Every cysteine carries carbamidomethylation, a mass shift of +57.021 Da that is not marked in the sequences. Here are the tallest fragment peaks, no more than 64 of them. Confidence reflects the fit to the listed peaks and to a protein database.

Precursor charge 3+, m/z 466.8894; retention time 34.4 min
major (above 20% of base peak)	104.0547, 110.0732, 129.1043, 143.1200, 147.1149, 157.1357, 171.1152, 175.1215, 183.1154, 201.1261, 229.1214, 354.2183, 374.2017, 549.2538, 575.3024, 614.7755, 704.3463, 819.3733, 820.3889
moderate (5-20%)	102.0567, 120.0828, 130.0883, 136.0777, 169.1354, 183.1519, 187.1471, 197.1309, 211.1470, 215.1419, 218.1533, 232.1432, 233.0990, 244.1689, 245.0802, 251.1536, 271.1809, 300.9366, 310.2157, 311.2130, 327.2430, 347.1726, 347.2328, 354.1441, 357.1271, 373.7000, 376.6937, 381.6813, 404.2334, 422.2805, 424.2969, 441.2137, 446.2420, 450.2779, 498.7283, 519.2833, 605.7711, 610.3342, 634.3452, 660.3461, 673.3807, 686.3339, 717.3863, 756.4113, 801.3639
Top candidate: GLMTDEERYER
Conf.: 0.99
Elemental formula: C57H91N17O22S | Theoretical neutral mass: 1397.6245 Da | Error: +15.6 ppm | Share of listed intensity explained: 31% | Cleavages seen: 6 of 10 | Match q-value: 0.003 | From protein: DNA-directed RNA polymerase subunit beta' (rpoC, P77839) | Protein's organism: Brochothrix thermosphacta | Observed mass: 1397.646 Da
Ions assigned: {"102.0567": "imm. E", "104.0547": "imm. M", "136.0777": "imm. Y", "143.1200": "a2+", "171.1152": "b2+", "175.1215": "y1+", "376.6937": "y5++", "441.2137": "y6++", "498.7283": "y7++", "549.2538": "y8++", "605.7711": "y9-H2O++", "614.7755": "y9++"}
Probably co-isolated: LDEGNWAK, charge 2, m/z 466.73; its peaks: y1+ 147.1149, y2+ 218.1533, b2+ 229.1214, y3+ 404.2334, y5+ 575.3024, y6+ 704.3463, y7+ 819.3733

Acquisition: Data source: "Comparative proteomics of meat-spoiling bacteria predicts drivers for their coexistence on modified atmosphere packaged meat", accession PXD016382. Cleavage enzyme: trypsin. For these measurements the instrument was Q Exactive HF-X and fragmentation was done by HCD.